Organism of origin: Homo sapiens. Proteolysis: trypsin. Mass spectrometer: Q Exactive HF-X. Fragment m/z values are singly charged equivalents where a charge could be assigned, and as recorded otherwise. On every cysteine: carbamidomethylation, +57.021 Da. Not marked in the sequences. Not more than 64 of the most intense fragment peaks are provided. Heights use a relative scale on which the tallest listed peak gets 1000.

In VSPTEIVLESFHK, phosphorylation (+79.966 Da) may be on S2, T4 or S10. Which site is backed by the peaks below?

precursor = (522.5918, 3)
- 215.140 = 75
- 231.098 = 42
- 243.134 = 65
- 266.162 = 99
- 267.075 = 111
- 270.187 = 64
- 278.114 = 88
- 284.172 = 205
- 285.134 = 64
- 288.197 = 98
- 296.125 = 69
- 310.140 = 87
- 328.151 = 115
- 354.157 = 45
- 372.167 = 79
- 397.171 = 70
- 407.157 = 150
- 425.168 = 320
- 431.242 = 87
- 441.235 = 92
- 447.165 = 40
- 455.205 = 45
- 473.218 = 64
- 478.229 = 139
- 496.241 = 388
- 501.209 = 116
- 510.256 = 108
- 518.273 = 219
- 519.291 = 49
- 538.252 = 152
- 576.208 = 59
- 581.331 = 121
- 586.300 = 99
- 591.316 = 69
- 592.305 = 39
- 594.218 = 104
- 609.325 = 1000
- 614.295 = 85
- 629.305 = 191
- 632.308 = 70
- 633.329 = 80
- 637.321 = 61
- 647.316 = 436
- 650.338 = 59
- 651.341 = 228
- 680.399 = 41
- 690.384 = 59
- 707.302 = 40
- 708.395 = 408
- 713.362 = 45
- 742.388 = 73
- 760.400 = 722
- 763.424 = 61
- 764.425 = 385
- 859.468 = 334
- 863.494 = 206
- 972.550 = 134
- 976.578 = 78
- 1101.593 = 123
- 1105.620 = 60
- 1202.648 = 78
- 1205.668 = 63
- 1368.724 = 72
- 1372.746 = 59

It sits on S2: VS(+79.97)PTEIVLESFHK. Supporting ion data: b(2) at 267.075 and y(10) at 1202.648. Fit: S2, not T4. The ion evidence from y(5) at 647.316, y(6) at 760.400 and y(7) at 859.468 matches a modified S2 and not a modification on S10.

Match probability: 0.99
Peaks accounted for:
ion	m/z
int. EI-CO	215.140
int. TE	231.098
int. EI	243.134
y(2)-H2O	266.162
b(2)	267.075
y(2)	284.172
int. FH	285.134
int. PTE-H2O	310.140
int. PTE	328.151
int. SFH-H2O	354.157
int. SFH	372.167
y(3)	431.242
int. PTEI	441.235
b(4)-H2O	447.165
b(5)-H3PO4	496.241
int. ESFH	501.209
y(4)	518.273
b(5)-H2O	576.208
b(5)	594.218
b(6)-H3PO4	609.325
y(5)-H2O	629.305
y(5)	647.316
b(6)	707.302
b(7)-H3PO4	708.395
y(6)-H2O	742.388
y(6)	760.400
y(7)	859.468
y(8)	972.550
y(9)	1101.593
y(10)	1202.648
y(12)-H3PO4	1368.724